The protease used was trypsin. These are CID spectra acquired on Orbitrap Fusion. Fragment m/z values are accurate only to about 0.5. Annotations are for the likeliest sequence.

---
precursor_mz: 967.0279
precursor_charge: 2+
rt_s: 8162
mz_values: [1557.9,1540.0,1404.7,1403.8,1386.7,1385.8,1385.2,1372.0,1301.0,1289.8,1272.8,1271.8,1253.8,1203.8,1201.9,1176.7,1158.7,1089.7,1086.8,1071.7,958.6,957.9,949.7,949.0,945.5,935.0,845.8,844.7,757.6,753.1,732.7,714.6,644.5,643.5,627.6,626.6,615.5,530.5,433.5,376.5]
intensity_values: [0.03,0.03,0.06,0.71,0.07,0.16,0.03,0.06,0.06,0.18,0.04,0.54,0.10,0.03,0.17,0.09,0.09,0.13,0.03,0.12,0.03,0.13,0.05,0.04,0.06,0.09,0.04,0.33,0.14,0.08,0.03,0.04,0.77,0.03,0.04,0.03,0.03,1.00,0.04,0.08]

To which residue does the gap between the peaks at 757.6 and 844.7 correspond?
Taking the difference yields 87.1, in agreement with serine (S), residue mass 87.0.

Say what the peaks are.
y1 +K(tmt): 376.5
y2 +G: 433.5
y3 +P: 530.5
y4 +N: 644.5
y5 +L: 757.6
y6 +S: 844.7
y7 +L: 957.9
y8 +E: 1086.8
y9 +D: 1201.9
y10 +V: 1301.0
y11 +A: 1372.0
b7: 732.7
b10 +DEL: 1089.7
b11 +S: 1176.7
b12 +L: 1289.8
b13 +N: 1403.8
b15 +PG: 1557.9
y4-H2O: 626.6
y4-NH3: 627.6
b6-H2O: 615.5
b7-H2O: 714.6
b10-H2O: 1071.7
b11-H2O: 1158.7
b12-H2O: 1271.8
b13-H2O: 1385.8
b15-H2O: 1540.0
y6 13C: 845.8
b12-H2O 13C: 1272.8
b13 13C: 1404.7

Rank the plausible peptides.
TVFDVAVDELSLNPGK(tmt)
Confidence in the match: high

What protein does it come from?
Hexokinase-2 (Hk2, O08528), residues 723 to 738.